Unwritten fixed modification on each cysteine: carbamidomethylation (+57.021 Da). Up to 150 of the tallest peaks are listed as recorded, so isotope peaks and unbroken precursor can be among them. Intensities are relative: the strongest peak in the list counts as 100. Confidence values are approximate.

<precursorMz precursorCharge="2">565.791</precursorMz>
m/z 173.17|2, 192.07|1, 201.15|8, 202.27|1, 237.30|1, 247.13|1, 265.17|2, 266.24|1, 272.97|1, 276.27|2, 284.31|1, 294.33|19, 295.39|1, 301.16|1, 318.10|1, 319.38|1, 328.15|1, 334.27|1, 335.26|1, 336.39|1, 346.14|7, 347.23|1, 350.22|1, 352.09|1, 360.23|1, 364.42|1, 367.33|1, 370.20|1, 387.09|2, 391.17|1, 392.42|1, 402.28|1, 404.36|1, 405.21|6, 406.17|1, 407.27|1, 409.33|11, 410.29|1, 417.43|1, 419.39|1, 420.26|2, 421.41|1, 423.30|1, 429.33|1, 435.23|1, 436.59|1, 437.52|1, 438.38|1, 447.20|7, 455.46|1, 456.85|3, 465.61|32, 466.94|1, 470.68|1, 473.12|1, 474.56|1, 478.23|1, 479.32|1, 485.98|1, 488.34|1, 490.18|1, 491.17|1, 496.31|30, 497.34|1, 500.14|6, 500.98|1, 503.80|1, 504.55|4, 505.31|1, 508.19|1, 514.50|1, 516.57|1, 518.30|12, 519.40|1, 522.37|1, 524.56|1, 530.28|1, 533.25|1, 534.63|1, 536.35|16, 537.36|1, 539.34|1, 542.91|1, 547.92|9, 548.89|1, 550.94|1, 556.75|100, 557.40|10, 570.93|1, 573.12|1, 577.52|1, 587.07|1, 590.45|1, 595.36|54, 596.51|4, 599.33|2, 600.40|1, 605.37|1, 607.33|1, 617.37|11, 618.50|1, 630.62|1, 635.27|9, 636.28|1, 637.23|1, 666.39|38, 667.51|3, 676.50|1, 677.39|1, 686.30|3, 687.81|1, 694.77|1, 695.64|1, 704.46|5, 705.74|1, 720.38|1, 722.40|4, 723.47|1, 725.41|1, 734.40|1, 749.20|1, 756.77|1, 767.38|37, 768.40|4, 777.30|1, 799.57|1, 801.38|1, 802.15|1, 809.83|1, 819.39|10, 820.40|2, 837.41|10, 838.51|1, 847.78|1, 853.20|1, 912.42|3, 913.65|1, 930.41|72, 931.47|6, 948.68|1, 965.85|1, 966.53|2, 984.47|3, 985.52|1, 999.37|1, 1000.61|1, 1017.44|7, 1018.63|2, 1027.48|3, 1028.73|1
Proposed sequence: LSYTAVSDFK
P(correct): 0.99
Also possible: none in contention
Modified residues: none | Calculated monoisotopic mass: 1129.5655 Da | Organism: Serendipita vermifera | Observed mass: 1129.567 Da | Order taken from the database: none
Assigned peaks:
173.17 → a2
201.15 → b2
294.33 → y2
346.14 → b3-H2O
409.33 → y3
410.29 → y3 13C
447.20 → b4-H2O
456.85 → y8-H2O 2+
465.61 → y8 2+ or b4
496.31 → y4
497.34 → y4 13C
518.30 → b5-H2O
519.40 → b5-H2O 13C
536.35 → b5
537.36 → b5 13C
556.75 → precursor-H2O 2+
595.36 → y5
596.51 → y5 13C
617.37 → b6-H2O
618.50 → b6-H2O 13C
635.27 → b6
636.28 → b6 13C
666.39 → y6
667.51 → y6 13C
704.46 → b7-H2O
722.40 → b7
723.47 → b7 13C
767.38 → y7
768.40 → y7 13C
819.39 → b8-H2O
820.40 → b8-H2O 13C
837.41 → b8
838.51 → b8 13C
912.42 → y8-H2O
930.41 → y8
931.47 → y8 13C
966.53 → b9-H2O
984.47 → b9
985.52 → b9 13C
1017.44 → y9
1018.63 → y9 13C

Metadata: The sample analysed here came from Serendipita vermifera MAFF 305830. Recorded for this sample: method: 2D LC-MS/MS, LTQ Orbitrap. Digestion: trypsin. Fragment tolerance: 0.5 m/z.